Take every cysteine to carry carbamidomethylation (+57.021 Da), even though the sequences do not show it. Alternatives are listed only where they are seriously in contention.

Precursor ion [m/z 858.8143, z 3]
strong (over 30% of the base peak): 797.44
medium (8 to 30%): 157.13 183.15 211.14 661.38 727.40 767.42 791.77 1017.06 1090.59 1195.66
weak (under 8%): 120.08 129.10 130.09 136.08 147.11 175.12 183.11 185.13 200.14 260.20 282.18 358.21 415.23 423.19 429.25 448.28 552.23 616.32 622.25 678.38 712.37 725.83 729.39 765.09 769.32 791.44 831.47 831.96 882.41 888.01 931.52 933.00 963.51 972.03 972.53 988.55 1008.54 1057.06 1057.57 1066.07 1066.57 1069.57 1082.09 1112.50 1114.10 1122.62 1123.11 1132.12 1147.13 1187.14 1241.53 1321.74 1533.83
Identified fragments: y1 +K at 147.11; y2 +L at 260.20; y4 +TS at 448.28; y11 at 1321.74; y11²⁺ at 661.38; y13 +PD at 1533.83; y13²⁺ at 767.42; y14²⁺ +K at 831.47; y15²⁺ +L at 888.01; y16²⁺ +S at 931.52; y17²⁺ +N at 988.55; y18²⁺ +G at 1017.06; y19²⁺ +F at 1090.59; y20²⁺ +L at 1147.13; y20³⁺ at 765.09; y21²⁺ +P at 1195.66; y21³⁺ at 797.44; b2 +AI at 185.13; b3 +P at 282.18; y1-H2O at 129.10; y1-NH3 at 130.09; y18-NH3²⁺ at 1008.54; y19-NH3²⁺ at 1082.09; y21-NH3²⁺ at 1187.14; a2 at 157.13; int. IP-CO at 183.15; int. IP at 211.14; int. PLF at 358.21; int. PLFG at 415.23; immonium F at 120.08; y14²⁺ M+1 at 831.96
Matches:
- AIPLFGNSLKPDSLRFQLETSLK	99%
Modifications: none
Calculated mass: 2573.4217 Da
Error: -0.3 ppm
Backbone bonds with an ion: 13 of 22
From protein: Aldo-keto reductase family 7 member A3 (AKR7A3, O95154)
Position in protein: 78-100
Neutral mass: 2573.421 Da

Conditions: Species of origin: Homo sapiens. Proteins were cut into peptides with trypsin. Fragmentation = HCD.